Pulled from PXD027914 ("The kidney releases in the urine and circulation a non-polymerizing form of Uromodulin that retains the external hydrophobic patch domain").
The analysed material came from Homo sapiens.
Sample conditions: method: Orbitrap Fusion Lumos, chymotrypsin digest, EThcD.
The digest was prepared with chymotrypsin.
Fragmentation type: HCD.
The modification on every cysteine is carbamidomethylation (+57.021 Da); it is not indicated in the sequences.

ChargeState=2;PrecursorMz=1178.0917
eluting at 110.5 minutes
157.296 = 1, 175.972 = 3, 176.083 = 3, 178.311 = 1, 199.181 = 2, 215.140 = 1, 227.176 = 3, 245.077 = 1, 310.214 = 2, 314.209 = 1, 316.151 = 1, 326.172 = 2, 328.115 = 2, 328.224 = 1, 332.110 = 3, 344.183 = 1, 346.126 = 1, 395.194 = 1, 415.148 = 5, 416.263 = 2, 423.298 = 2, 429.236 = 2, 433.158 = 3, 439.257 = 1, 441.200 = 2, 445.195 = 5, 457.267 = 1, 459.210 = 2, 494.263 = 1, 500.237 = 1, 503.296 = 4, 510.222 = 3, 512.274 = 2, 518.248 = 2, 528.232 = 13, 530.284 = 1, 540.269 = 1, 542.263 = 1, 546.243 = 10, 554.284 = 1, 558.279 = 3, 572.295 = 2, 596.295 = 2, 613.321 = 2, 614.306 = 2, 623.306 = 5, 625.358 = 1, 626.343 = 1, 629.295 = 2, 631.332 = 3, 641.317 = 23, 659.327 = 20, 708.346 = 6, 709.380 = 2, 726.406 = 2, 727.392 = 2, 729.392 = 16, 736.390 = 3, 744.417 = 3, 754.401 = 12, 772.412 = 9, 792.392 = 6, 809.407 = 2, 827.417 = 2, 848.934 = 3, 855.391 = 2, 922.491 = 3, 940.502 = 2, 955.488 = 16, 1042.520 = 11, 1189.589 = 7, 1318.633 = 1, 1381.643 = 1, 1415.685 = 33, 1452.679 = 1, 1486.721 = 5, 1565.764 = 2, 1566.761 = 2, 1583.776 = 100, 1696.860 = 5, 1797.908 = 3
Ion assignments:
1583.776,y_15
1415.685,y_13
641.317,b_6-H2O
659.327,b_6
729.392,y_7
955.488,y_9
754.401,b_7-H2O
1042.520,y_10
772.412,b_7
1189.589,y_11
792.392,y_15(2+)
708.346,y_13(2+)
1696.860,y_16
1486.721,y_14
445.195,internal-LSDE
503.296,y_5
744.417,a_7
631.332,a_6
848.934,y_16(2+)
433.158,internal-SDET
227.176,b_2
1797.908,y_17
922.491,b_9-H2O
332.110,internal-SDE
558.279,b_5
1566.761,y_15-NH3
940.502,b_9
429.236,b_4
199.181,a_2
629.295,internal-PAPEFS
1565.764,y_15-H2O
326.172,internal-ETL-H2O
416.263,y_4
459.210,internal-DETL
328.115,internal-DET-H2O
346.126,internal-DET
530.284,a_5
1318.633,y_12
316.151,internal-LSD
395.194,internal-PAPE
542.263,internal-PAPEF
344.183,internal-ETL
215.140,internal-TL
314.209,b_3
540.269,b_5-H2O
245.077,internal-DE
Interpretation: ILSDETLPAPEFSPEPESGRAL
ID confidence: 99%
Chemical formula: C104H163N25O37
Monoisotopic mass: 2354.1642 Da
Intensity explained: 79%
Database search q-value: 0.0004
From protein: Alpha-1B-glycoprotein (A1BG, P04217)